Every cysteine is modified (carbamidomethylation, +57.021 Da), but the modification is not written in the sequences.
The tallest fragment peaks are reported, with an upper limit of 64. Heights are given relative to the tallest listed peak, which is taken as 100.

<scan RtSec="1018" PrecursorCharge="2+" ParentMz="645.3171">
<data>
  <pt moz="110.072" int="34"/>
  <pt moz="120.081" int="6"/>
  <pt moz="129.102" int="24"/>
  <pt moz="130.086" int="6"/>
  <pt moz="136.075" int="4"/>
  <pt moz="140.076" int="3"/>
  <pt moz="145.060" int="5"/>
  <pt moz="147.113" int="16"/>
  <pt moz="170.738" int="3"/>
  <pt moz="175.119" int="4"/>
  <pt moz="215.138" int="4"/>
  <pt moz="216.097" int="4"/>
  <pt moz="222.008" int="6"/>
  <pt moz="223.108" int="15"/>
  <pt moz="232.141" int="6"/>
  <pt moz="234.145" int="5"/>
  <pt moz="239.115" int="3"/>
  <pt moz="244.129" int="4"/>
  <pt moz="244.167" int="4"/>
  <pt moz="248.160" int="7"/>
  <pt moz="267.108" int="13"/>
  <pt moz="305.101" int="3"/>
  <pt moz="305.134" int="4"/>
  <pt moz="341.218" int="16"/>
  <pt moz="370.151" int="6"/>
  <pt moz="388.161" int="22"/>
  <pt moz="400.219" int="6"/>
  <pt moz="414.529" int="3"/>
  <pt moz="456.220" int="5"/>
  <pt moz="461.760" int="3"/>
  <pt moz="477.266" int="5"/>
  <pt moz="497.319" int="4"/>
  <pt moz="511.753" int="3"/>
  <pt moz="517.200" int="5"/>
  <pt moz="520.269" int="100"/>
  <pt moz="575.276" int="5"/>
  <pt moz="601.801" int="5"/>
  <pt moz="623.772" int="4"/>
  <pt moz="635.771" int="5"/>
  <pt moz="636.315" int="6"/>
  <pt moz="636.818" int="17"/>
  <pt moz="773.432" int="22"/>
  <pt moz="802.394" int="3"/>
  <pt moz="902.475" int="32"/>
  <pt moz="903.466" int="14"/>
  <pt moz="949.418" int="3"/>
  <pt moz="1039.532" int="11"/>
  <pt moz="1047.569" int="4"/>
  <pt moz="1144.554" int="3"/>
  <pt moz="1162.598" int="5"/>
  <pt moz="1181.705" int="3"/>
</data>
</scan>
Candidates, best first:
1. SYHEEFRPPK, confident
PTMs: none; Explained intensity: 72%; Organism: Psylliodes chrysocephalus; Observed mass: 1288.620 Da; Residues whose order the peaks leave open: E5-F6
Annotated peaks: y8 2+ at 520.269, imm H at 110.072, y7 at 902.475, y1-H2O at 129.102, y6 at 773.432, b3 at 388.161, y3 at 341.218, y1 at 147.113, a2 at 223.108, int(HE) at 267.108, y8 at 1039.532, b3-H2O at 370.151, parent-H2O 2+ at 636.315, y1-NH3 at 130.086, imm F at 120.081, y9 2+ at 601.801, b4 at 517.200, y2 at 244.167, imm Y at 136.075, y4 at 497.319, int(HE-CO) at 239.115, y8-NH3 2+ at 511.753, b7 at 949.418

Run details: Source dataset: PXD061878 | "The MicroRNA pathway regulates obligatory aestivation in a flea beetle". Sample from Psylliodes chrysocephalus. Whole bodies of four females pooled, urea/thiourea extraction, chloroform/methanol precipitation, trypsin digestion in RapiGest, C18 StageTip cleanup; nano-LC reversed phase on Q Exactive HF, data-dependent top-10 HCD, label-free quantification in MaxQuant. Experimental condition: material: whole body, adult females (pool of 4). Enzyme used for proteolysis: trypsin. How were the ions fragmented? By HCD.